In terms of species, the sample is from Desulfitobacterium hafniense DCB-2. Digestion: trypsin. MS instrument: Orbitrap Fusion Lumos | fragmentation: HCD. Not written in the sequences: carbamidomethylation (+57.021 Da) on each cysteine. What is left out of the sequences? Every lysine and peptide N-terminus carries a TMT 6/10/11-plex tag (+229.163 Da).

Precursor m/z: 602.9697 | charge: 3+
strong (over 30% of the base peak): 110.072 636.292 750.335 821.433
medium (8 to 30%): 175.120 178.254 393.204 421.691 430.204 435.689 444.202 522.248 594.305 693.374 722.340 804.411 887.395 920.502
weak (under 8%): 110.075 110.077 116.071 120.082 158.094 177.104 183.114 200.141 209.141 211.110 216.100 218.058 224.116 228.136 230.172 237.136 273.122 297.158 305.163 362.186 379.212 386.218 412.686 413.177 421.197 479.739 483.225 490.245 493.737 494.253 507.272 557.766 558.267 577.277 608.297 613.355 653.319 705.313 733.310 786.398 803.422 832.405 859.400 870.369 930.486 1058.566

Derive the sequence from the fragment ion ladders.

Neutral precursor mass: 1805.887 Da, from m/z 602.9697 at charge 3+.

y ladder as read from the C-terminus, with water plus a proton (19.018) as the base:
y1 175.120: +156.102 = R
y3 379.212: +204.092 = possibly F + G
y4 507.272: +128.060 = Q
y5 594.305: +87.033 = S
y6 693.374: +99.069 = V
y7 821.433: +128.059 = Q
y8 920.502: +99.069 = V
Whole peptide (MH+) minus the last y ion: 886.39 = an unassigned stretch

b ions read from the N-terminal end; the starting point is a proton (1.007):
b1 393.204: +392.197 = M(+31.99) with the terminal +229.16
b2 522.248: +129.044 = E
b3 636.292: +114.044 = N
b4 750.335: +114.043 = N
b5 887.395: +137.060 = H

Sequence with mass gaps: M(diox)ENNHVQVSQ[204.092]R.

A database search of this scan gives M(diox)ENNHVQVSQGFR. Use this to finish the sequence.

204.092 = GF (calculated 204.090)
Its calculated mass is 1805.868 Da, and the precursor gives 1805.887.

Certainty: 0.90
Matched peaks: {"Imm-H": 110.07, "Imm-F": 120.08, "y1-NH3": 158.09, "y1": 175.12, "VQ-CO internal": 200.14, "HV-CO internal": 209.14, "SQ internal": 216.10, "VQ internal": 228.14, "cleaved tag": 230.17, "HV internal": 237.14, "SQG internal": 273.12, "y2-NH3": 305.16, "y3-NH3": 362.19, "y3": 379.21, "b1": 393.20, "b5-NH3++": 435.69, "b5++": 444.20, "y4-NH3": 490.25, "b6++": 493.74, "a2": 494.25, "y4": 507.27, "b2": 522.25, "b7++": 557.77, "b7++ isotope": 558.27, "y5-NH3": 577.28, "y5": 594.31, "a3": 608.30, "b3": 636.29, "y6": 693.37, "a4": 722.34, "b4-NH3": 733.31, "b4": 750.34, "y7-H2O": 803.42, "y7-NH3": 804.41, "y7": 821.43, "a5": 859.40, "b5-NH3": 870.37, "b5": 887.40, "y8": 920.50}